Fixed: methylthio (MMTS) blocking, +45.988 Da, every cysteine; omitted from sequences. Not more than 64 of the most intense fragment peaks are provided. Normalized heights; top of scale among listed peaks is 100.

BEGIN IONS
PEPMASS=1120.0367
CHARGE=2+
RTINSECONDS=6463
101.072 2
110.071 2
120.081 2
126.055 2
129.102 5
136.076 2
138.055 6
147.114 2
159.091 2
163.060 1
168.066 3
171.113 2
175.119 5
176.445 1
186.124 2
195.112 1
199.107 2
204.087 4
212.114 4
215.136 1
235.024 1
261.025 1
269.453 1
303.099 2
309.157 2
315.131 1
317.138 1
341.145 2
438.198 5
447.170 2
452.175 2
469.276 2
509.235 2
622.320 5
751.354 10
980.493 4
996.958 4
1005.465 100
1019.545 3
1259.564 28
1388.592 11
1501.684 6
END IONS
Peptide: KTPPNEALEPENPAWICQR (confidence 90%)
Modifications: only the fixed ones
Theoretical neutral mass: 2238.0562 Da
Protein's organism: Gallus gallus
Precursor neutral mass: 2238.059 Da
Residues whose order the peaks leave open: K1-T2, P3-A7, P10-I16, C17-Q18
Ions assigned:
m/z 175.119: y_1+ +R
m/z 452.175: y_3+ +CQ
m/z 1259.564: y_10+
m/z 1388.592: y_11+ +E
m/z 1501.684: y_12+ +L
m/z 751.354: y_12++
m/z 1005.465: y_17++
m/z 980.493: b_9+
m/z 996.958: y_17-NH3++
m/z 171.113: int(TP-CO)
m/z 195.112: int(PP)
m/z 199.107: int(TP)
m/z 309.157: int(PPN)
m/z 315.131: int(NEA)
m/z 341.145: int(PNE)
m/z 438.198: int(PPNE)
m/z 509.235: int(PPNEA)
m/z 622.320: int(PPNEAL)
m/z 101.072: imm. Q
m/z 159.091: imm. W

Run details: Species sampled: Gallus gallus. Conditions of this sample: strain: specific-pathogen-free White Leghorn; material: spleen; time: 4 days post-infection. The digest was prepared with trypsin. MS instrument: Q Exactive.